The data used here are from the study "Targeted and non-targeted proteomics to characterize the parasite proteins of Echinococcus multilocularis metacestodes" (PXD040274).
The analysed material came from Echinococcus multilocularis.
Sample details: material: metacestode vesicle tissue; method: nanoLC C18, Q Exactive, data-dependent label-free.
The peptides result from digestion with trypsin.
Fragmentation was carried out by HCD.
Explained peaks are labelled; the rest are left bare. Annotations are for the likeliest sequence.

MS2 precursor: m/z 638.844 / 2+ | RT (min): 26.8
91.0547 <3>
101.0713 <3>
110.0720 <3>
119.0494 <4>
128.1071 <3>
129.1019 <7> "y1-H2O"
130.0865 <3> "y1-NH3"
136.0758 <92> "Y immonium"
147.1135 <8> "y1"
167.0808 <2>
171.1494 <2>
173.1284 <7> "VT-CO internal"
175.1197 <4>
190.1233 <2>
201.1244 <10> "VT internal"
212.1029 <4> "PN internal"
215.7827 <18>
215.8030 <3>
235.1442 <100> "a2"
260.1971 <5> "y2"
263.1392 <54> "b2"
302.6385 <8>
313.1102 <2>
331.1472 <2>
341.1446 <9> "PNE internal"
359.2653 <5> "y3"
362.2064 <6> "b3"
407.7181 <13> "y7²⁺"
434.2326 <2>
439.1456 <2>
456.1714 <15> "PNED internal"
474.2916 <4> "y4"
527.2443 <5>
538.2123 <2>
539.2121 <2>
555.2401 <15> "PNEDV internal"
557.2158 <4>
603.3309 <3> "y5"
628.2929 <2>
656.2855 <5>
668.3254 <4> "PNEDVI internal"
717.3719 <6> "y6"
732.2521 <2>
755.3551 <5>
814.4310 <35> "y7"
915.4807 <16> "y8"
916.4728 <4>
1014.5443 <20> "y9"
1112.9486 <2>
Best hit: YVVTPNEDVIK, 0.99
Mods: none
Formula: C58H93N13O19
Monoisotopic mass: 1275.6711 Da
Backbone bonds with an ion: 9 of 10
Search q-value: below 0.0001
Taxon: Echinococcus multilocularis
Neutral mass: 1275.673 Da
Residues whose order the peaks leave open: Y1-V2